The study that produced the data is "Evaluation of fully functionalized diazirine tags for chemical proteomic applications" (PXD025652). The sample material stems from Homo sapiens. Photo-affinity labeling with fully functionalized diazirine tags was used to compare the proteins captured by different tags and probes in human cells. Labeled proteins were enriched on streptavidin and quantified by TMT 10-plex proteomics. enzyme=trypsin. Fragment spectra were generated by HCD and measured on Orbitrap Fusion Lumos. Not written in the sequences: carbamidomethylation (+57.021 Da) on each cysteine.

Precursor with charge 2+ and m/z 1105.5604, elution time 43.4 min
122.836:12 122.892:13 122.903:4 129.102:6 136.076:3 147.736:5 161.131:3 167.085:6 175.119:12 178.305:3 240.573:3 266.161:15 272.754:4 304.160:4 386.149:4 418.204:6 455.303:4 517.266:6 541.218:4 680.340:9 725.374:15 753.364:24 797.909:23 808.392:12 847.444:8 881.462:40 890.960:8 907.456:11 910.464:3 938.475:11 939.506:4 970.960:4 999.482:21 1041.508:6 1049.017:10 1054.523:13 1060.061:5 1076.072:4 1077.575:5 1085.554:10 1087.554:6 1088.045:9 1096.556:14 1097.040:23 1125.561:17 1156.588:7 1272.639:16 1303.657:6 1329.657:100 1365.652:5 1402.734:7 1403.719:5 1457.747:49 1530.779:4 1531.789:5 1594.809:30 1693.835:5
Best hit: IVGCSVHKGFAFVQYVNER - 99%
Modifications: only the fixed ones | Elemental formula: C100H152N28O27S | Monoisotopic mass: 2209.1102 Da | Explained intensity: 81% | Bonds covered: 17 of 18 | Order not shown by the fragments: S5-V6
Matched peaks:
1329.657 y11
1457.747 y12
881.462 b8
1594.809 y13
753.364 b7
797.909 y13++
1097.040 precursor-NH3++
999.482 y17++
1125.561 y9
1272.639 y10
266.161 int(HK)
725.374 a7
1096.556 precursor-H2O++
1054.523 y8
175.119 y1
808.392 y6
938.475 b9
907.456 y7
1085.554 b10
1049.017 y18++
680.340 y5
890.960 y15++
1402.734 b13
1156.588 b11
1303.657 b12
517.266 y4
418.204 y3
1693.835 b15
1531.789 b14 isotope
1530.779 b14
970.960 y16++
304.160 y2
136.076 imm Y